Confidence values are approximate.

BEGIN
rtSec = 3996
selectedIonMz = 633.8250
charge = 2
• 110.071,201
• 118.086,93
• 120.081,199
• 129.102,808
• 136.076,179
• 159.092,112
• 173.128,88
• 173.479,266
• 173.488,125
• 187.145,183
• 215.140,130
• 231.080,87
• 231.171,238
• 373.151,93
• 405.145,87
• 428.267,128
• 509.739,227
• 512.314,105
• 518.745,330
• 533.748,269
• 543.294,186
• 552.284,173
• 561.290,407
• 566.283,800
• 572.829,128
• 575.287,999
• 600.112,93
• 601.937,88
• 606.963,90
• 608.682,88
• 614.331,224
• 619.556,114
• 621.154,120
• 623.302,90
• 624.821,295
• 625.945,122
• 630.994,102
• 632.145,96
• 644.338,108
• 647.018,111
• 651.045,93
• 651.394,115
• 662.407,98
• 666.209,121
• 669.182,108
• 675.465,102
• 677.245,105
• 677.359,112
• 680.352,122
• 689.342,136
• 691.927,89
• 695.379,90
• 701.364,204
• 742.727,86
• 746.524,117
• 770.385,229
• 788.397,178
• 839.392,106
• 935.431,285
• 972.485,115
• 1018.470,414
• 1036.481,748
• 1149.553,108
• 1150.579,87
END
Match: KIWDASSM[Oxidation]TLV, probability 0.99
Modified residues: oxidation on M8
Precursor mass error: +2.3 ppm
Explained intensity: 51%
Bonds covered: 8 of 10
Protein match: Protein NEDD1 (NEDD1, Q8NHV4)
Position in protein: 15-25
Measured neutral mass: 1265.635 Da
Annotated peaks: y1 at 118.086 | imm W at 159.092 | int(TL-28) at 187.145 | int(TL) at 215.140 | y2 at 231.171 | int(WDA) at 373.151 | b3 at 428.267 | b9-18^2 at 509.739 | b9^2 at 518.745 | b4 at 543.294 | y5 at 566.283 | b10^2 at 575.287 | b5 at 614.331 | precursor-18^2 at 624.821 | b6 at 701.364 | b7-18 at 770.385 | b7 at 788.397 | y8 at 839.392 | b8 at 935.431 | b9-64 at 972.485 | b9-18 at 1018.470 | b9 at 1036.481

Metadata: The biological material was derived from Homo sapiens. Experimental condition: run type: fraction series; strain: SK-N-MC expressing HLA-A*02:01; material: cells; health: Ewing sarcoma; treatment: interferon gamma; dose: 100 IU/mL; time: 24 h; extract: HLA class I peptides (bb7.2 immunoprecipitation); fraction: 5. Which protease was used? None; the peptides were measured undigested. Precursors were fragmented using HCD; instrument: Orbitrap Fusion.